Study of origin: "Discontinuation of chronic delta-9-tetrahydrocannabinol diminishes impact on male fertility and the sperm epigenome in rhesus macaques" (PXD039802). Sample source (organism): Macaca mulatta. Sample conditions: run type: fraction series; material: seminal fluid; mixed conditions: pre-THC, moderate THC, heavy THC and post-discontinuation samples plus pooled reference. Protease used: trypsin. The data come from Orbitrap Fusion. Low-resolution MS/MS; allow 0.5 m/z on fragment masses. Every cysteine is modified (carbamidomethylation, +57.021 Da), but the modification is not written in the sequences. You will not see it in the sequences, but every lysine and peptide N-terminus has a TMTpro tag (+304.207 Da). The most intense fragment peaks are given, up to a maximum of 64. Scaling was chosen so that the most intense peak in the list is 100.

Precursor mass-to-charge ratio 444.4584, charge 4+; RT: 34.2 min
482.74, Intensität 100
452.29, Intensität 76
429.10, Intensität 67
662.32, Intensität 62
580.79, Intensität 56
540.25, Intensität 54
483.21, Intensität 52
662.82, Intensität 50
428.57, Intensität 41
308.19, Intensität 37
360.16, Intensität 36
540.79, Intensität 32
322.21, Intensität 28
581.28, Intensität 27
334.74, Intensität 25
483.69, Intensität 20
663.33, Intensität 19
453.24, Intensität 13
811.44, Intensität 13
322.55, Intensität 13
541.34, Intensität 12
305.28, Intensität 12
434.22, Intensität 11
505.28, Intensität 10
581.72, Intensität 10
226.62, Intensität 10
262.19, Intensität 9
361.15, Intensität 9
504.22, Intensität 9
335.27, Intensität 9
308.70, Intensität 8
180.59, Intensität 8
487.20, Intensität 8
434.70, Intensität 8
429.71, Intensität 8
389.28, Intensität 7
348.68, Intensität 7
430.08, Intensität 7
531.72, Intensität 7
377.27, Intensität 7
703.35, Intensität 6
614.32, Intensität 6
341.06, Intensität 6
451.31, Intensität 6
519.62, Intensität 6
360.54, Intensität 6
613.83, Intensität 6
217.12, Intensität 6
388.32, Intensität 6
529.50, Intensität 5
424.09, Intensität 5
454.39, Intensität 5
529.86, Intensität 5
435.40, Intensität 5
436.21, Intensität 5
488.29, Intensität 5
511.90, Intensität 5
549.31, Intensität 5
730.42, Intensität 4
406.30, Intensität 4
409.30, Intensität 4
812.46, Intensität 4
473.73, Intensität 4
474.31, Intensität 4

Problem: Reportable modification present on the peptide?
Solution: Yes, this peptide carries oxidation on M1.

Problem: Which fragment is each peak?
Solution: y2 at 262.19, y3 at 377.27, y5 2+ at 308.19, y6 at 730.42, y7 2+ at 434.22, y8 2+ at 482.74, y8 3+ at 322.21, y9 2+ at 540.25, y10 2+ at 613.83, y11 2+ at 662.32, b1 at 452.29, b2 at 549.31, b4 at 811.44, b7 2+ at 580.79, b1 isotope at 453.24, b4 isotope at 812.46

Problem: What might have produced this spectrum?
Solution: M[Oxidation]PFDPHDTHDSR [near certain]

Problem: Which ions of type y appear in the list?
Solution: y2, y3, y5, y6, y7, y8, y9, y10 and y11.

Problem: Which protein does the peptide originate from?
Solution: Serpin domain-containing protein (EGK_18506, A0A5K1UMZ5), residues 244 to 255 (not unique: other genes encoding it, 1).

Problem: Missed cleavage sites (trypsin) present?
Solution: Count: 0.

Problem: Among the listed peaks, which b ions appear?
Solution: b1, b2, b4 and b7.